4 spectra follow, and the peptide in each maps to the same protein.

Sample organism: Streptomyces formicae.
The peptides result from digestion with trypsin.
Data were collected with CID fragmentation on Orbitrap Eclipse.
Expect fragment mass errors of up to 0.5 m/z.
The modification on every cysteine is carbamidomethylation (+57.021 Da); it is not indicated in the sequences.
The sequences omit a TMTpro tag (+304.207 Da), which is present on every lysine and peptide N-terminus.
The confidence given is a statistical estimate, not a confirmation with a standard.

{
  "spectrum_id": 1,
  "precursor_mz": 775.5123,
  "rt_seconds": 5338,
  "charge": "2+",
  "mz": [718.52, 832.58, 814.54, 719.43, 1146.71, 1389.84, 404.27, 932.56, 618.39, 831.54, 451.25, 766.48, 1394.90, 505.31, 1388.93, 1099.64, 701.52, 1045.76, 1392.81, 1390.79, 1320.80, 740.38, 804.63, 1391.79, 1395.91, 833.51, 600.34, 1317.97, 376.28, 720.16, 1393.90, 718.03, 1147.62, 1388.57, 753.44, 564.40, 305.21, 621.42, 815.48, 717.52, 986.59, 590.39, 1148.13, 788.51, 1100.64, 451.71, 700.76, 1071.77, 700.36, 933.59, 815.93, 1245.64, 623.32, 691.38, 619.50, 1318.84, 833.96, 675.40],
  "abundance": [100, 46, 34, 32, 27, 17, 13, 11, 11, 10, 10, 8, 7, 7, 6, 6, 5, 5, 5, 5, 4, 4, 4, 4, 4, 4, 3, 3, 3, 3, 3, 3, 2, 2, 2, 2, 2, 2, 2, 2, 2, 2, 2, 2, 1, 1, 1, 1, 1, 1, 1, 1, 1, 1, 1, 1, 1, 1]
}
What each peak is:
  451.25 y1
  564.40 y2
  621.42 y3
  718.52 y4
  831.54 y5
  932.56 y6
  1045.76 y7
  1146.71 y8
  404.27 b1
  505.31 b2
  618.39 b3
  832.58 b5
  986.59 b7
  1099.64 b8
  600.34 b3-18
  376.28 a1
  590.39 a3
  804.63 a5
  814.54 b5-18 or y5-17
  766.48 prec-18^2+
  619.50 b3 isotope
  833.51 b5 isotope
  933.59 y6 isotope
  1100.64 b8 isotope
  1147.62 y8 isotope
Peptide call: VTLTIPGLK
P(correct): 0.99

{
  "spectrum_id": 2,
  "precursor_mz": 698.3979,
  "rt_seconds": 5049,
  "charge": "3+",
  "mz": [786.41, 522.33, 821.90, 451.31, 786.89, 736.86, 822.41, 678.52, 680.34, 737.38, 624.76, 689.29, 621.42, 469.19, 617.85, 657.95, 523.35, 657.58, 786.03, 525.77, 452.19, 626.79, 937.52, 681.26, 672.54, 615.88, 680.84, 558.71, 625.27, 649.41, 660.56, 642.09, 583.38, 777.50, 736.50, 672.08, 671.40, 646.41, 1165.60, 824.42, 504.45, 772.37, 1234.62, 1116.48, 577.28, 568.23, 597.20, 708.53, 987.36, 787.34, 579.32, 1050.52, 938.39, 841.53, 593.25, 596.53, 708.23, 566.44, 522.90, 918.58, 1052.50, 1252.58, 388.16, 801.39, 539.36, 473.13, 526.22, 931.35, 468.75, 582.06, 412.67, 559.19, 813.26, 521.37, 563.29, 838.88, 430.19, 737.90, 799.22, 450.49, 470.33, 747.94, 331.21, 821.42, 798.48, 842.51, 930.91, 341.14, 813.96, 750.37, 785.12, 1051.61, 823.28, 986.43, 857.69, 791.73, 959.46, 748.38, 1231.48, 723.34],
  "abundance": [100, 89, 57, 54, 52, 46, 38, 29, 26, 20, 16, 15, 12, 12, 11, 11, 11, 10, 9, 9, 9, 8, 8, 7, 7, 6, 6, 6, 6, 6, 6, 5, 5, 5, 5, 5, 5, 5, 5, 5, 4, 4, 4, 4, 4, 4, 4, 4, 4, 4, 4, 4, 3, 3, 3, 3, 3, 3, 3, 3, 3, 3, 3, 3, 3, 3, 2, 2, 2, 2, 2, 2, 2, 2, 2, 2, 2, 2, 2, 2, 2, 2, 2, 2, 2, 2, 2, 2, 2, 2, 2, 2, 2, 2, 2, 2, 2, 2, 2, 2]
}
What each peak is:
  451.31 y1
  522.33 y2
  621.42 y3
  678.52 y4
  841.53 y5
  824.42 b4
  937.52 b5
  469.19 b5^2+
  1050.52 b6
  525.77 b6^2+
  1165.60 b7
  1252.58 b8
  626.79 b8^2+
  736.86 b10^2+
  786.41 b11^2+
  821.90 b12^2+
  1234.62 b8-18
  617.85 b8-18^2+
  452.19 y1 isotope
  842.51 y5 isotope
  938.39 b5 isotope
  1051.61 b6 isotope
Peptide call: YEVQILDSYGVAK
P(correct): 0.99

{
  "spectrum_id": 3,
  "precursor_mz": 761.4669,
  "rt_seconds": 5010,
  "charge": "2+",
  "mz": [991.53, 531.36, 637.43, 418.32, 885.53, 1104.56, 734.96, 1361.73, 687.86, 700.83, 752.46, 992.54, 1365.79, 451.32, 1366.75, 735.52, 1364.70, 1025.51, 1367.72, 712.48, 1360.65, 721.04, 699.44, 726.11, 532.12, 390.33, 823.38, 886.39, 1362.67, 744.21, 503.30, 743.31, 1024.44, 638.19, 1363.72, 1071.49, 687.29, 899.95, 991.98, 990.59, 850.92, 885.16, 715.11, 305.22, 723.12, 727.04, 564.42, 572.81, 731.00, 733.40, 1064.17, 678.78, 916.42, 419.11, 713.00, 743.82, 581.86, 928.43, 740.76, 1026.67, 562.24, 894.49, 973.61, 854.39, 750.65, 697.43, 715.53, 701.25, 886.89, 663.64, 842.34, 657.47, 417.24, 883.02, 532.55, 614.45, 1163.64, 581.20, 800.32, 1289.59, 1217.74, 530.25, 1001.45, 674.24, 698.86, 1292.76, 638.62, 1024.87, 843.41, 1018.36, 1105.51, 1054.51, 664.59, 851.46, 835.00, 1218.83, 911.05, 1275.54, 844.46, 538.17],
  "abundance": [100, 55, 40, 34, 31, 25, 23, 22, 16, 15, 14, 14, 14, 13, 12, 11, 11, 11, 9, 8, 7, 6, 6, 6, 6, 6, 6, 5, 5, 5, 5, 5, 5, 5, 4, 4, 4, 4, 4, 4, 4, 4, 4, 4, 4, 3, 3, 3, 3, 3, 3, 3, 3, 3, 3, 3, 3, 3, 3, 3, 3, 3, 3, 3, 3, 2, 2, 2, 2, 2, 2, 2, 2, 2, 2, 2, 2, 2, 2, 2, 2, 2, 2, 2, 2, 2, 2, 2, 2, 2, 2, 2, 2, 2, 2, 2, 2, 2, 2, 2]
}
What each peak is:
  451.32 y1
  637.43 y2
  823.38 y4
  894.49 y5
  991.53 y6
  1104.56 y7
  418.32 b1
  531.36 b2
  699.44 b4
  885.53 b6
  973.61 y6-18
  390.33 a1
  503.30 a2
  886.39 b6 isotope
  1105.51 y7 isotope
Peptide call: LIPAADWK
P(correct): 0.99

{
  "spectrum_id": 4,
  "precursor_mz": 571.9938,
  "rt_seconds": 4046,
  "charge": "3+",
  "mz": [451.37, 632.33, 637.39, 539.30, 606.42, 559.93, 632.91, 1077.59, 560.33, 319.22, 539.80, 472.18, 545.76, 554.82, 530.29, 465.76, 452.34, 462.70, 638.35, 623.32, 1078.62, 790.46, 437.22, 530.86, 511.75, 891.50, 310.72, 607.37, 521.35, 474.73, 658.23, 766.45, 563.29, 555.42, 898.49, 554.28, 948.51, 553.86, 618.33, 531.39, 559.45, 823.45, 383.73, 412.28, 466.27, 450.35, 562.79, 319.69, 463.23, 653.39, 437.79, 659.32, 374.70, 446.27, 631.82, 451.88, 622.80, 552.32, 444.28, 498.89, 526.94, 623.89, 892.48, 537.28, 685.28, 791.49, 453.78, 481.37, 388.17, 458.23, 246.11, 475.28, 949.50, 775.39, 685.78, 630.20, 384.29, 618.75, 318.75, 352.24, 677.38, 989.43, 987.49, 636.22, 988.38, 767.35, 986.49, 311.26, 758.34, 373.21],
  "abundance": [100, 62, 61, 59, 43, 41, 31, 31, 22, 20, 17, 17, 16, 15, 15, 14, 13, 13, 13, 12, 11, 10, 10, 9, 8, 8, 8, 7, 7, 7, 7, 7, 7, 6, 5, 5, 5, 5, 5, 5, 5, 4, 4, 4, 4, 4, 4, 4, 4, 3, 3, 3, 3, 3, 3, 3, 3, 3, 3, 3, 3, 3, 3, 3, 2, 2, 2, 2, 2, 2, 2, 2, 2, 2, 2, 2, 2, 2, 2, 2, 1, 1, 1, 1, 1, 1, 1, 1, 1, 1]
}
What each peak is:
  451.37 y1
  637.39 y2
  319.22 y2^2+
  766.45 y3
  823.45 y4
  412.28 y4^2+
  462.70 y5^2+
  554.82 y7^2+
  606.42 b3
  790.46 b5
  891.50 b6
  446.27 b6^2+
  948.51 b7
  1077.59 b8
  539.30 b8^2+
  632.33 b9^2+
  545.76 y7-18^2+
  437.22 b6-18^2+
  465.76 b7-18^2+
  530.29 b8-18^2+
  623.32 b9-18^2+
  607.37 b3 isotope
  638.35 y2 isotope
  767.35 y3 isotope
  791.49 b5 isotope
  892.48 b6 isotope
  949.50 b7 isotope
  1078.62 b8 isotope
Peptide call: TSLPSTGEWK
P(correct): 0.99

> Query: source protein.
Putative large multi-functional protein (KY5_0679, A0A291Q2I4).

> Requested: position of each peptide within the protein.
LIPAADWK (65-72), VTLTIPGLK (616-624), TSLPSTGEWK (746-755), YEVQILDSYGVAK (876-888).

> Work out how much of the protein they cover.
The coverage comes to 40 of 993 residues, or 4%.